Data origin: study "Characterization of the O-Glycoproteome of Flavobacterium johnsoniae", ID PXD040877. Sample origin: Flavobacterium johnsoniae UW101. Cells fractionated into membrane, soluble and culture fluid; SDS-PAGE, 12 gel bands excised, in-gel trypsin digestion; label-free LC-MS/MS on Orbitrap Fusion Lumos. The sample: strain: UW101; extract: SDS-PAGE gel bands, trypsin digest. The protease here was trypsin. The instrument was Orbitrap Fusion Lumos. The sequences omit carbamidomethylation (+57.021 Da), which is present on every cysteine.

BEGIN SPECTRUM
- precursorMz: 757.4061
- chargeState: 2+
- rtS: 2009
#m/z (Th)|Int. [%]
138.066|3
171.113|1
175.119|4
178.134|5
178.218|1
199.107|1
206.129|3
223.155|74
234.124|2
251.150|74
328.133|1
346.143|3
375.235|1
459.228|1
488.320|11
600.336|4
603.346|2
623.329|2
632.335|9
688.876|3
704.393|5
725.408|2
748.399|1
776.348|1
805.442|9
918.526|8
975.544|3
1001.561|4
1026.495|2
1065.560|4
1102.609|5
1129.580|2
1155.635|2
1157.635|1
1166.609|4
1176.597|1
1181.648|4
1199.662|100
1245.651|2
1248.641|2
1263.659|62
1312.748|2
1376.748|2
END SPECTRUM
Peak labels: y1 = 175.119 | y3 = 375.235 | y4 = 488.320 | y5 = 603.346 | y6 = 704.393 | y7 = 805.442 | y8 = 918.526 | y9 = 1065.560 | y10 = 1166.609 | y11 = 1263.659 | y11++ = 632.335 | y12 = 1376.748 | y12++ = 688.876 | b2 = 251.150 | b9 = 1026.495 | y9-CH4SO = 1001.561 | y10-CH4SO = 1102.609 | y11-CH4SO = 1199.662 | y11-H2O = 1245.651 | y11-CH4SO++ = 600.336 | y11-H2O++ = 623.329 | y12-CH4SO = 1312.748 | a2 = 223.155 | p-CH4SO++ = 725.408 | p-H2O++ = 748.399 | int(PT-CO) = 171.113 | int(PT) = 199.107 | int(PTM(+15.99)-H2O) = 328.133 | int(PTM(+15.99)) = 346.143 | int(LPTM(+15.99)) = 459.228
Plausible peptides:
#1 HLPTM(+15.99)LTTDLSLR: firm
PTMs: oxidation on M5; Molecular formula: C65H112N18O21S; Calculated mass: 1512.7970 Da; Matched intensity: 93%; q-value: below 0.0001; Residues the ladder does not order: S11-L12